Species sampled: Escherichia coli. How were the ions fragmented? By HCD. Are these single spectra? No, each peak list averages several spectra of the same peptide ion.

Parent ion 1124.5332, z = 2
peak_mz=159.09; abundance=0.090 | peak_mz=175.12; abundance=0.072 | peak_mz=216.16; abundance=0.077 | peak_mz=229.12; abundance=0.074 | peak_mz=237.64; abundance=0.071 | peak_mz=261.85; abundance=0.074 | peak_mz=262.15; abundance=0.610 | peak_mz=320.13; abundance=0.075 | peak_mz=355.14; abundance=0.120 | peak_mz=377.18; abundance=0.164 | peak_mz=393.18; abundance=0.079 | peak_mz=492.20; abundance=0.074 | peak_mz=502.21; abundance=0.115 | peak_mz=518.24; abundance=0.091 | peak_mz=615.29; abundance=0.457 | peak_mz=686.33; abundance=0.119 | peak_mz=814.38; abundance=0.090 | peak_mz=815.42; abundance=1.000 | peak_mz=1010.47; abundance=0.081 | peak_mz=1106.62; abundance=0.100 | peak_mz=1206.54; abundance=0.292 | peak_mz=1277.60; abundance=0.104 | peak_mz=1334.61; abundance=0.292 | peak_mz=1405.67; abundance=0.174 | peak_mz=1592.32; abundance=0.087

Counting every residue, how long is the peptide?
20 residues.

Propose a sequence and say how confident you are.
EVPPC[Carbamidomethyl]FIAGAEFDPLLDDSR [99%]

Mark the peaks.
175.12 [y1] | 262.15 [y2] | 377.18 [y3] | 492.20 [y4] | 815.42 [y7] | 1206.54 [y10] | 1277.60 [y11] | 1334.61 [y12] | 1405.67 [y13] | 1010.47 [y18²⁺] | 229.12 [b2] | 355.14 [int(PPC[Carbamidomethyl])] | 502.21 [int(PPC[Carbamidomethyl]F)] | 518.24 [int(PC[Carbamidomethyl]FI)] | 615.29 [int(PPC[Carbamidomethyl]FI)] | 686.33 [int(PPC[Carbamidomethyl]FIA)]

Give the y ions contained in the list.
y1, y2, y3, y4, y7, y10, y11, y12, y13 and y18.

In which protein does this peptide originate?
Acetyl esterase (aes, P23872), residues 250 to 269.

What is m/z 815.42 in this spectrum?
m/z: 815.42 | Ion: y7 | Description: the last 7 residues (PLLDDSR), charge 1+

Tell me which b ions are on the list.
b2.